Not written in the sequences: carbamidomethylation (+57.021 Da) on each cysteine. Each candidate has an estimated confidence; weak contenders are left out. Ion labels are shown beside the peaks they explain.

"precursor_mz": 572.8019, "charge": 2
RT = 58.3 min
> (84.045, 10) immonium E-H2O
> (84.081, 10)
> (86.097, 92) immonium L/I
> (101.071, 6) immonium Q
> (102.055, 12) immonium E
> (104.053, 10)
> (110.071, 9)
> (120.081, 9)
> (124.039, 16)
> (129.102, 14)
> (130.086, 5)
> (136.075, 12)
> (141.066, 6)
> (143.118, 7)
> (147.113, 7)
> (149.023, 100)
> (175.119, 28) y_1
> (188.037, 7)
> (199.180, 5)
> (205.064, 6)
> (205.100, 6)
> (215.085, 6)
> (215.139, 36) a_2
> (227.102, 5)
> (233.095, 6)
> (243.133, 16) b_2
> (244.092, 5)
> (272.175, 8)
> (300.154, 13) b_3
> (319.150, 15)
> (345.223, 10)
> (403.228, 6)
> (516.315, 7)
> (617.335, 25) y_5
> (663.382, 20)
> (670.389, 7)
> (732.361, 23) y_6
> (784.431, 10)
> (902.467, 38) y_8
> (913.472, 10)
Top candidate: LEGLDSQLNR, almost certain
Mods: none
Elemental formula: C47H81N15O18
Theoretical neutral mass: 1143.5884 Da
Matched intensity: 47%
Cleavages seen: 5 of 9
Precursor neutral mass: 1143.589 Da
Residues the ladder does not order: L1-E2, S6-N9

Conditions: The sample derives from Schistosoma mansoni. Conditions of this sample: material: male posterior third (back end); time: adult, 45 days after mouse infection; sex: male. Enzyme: trypsin.